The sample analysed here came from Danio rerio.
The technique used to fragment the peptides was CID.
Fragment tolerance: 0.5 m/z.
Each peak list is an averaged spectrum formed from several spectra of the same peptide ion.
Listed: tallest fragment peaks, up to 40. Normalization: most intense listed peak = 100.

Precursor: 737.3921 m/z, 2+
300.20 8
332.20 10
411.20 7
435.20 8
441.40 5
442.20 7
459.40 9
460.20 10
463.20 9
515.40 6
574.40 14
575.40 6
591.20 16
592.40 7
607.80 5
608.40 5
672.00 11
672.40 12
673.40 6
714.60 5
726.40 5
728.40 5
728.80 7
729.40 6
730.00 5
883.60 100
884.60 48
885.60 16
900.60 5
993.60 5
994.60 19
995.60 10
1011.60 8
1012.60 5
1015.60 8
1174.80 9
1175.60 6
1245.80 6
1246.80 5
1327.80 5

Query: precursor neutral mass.
Mass (neutral) 1472.770 Da, computed as (m/z − 1.00728) × 2.

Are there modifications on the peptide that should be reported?
No.

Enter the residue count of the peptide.
13 residues long.

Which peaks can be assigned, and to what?
300.20 = b3; 435.20 = a4; 441.40 = y4-H2O; 459.40 = y4; 463.20 = b4; 574.40 = y5; 575.40 = y5 iso1; 591.20 = b5; 672.00 = y12²⁺; 728.40 = precursor-H2O²⁺; 883.60 = y8; 884.60 = y8 iso1; 900.60 = b8; 993.60 = y9-H2O; 994.60 = y9-NH3; 995.60 = y9-NH3 iso1; 1011.60 = y9; 1012.60 = y9 iso1; 1015.60 = b9; 1174.80 = y10; 1245.80 = y11; 1246.80 = y11 iso1; 1327.80 = b12

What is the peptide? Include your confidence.
MPAYQPLVDQAIK, confident, 99%

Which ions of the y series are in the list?
y4, y5, y8, y9, y10, y11 and y12.